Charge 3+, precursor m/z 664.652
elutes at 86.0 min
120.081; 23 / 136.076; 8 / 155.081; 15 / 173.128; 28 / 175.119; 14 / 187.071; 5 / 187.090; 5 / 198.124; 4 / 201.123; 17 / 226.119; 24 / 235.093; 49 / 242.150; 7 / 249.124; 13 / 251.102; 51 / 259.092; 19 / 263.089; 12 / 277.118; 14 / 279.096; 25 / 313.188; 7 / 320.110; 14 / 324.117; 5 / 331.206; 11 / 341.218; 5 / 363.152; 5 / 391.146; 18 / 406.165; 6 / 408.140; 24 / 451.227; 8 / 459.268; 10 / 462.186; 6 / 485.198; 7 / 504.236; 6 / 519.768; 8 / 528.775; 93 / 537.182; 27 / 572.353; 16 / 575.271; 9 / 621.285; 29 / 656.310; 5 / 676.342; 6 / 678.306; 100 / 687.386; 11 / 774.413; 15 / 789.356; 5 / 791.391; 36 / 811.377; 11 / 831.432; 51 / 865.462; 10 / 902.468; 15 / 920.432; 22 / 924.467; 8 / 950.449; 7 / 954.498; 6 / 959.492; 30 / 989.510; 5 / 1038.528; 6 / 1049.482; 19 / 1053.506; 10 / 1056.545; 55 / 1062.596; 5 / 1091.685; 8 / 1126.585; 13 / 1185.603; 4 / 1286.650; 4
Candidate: C[+45.9877]IGAIAMTEPGAGSDLQGVR (secure, 99%)
Modifications: methylthio (MMTS) blocking on C1
Formula: C81H138N24O28S3
Theoretical neutral mass: 1990.9275 Da
Matched intensity: 46%
Bond coverage: 16 of 19
From protein: Long-chain specific acyl-CoA dehydrogenase, mitochondrial (Acadl, P15650)
Position in protein: 166-185
Neutral mass: 1990.934 Da
What each peak is: 155.081 = int. PG, 175.119 = y1, 226.119 = int. PGA, 235.093 = a2, 242.150 = int. LQ, 263.089 = b2, 313.188 = int. GAIA, 320.110 = b3, 331.206 = y3, 363.152 = a4, 391.146 = b4, 459.268 = y4, 485.198 = int. PGAGSD, 504.236 = b5, 519.768 = y11-18(2+), 528.775 = y11(2+), 572.353 = y5, 575.271 = b6, 687.386 = y6, 774.413 = y7, 831.432 = y8, 902.468 = y9, 959.492 = y10, 1038.528 = y11-18, 1056.545 = y11, 1286.650 = y13
Probable second peptide in the scan: DYEEIGPSIC[+45.9877]R/2 at m/z 664.29, with 279.096 = b2, 324.117 = y2, 408.140 = b3, 537.182 = b4, 621.285 = y5, 678.306 = y6, 791.391 = y7, 920.432 = y8, 1049.482 = y9

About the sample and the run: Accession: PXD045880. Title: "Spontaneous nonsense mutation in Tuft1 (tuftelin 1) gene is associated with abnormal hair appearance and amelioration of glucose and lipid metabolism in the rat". Species of origin: Rattus norvegicus. Conditions of this sample: strain: BXH6 recombinant inbred; material: liver; genotype: wild type. The sample was digested using trypsin. These are HCD spectra acquired on Orbitrap Exploris 480.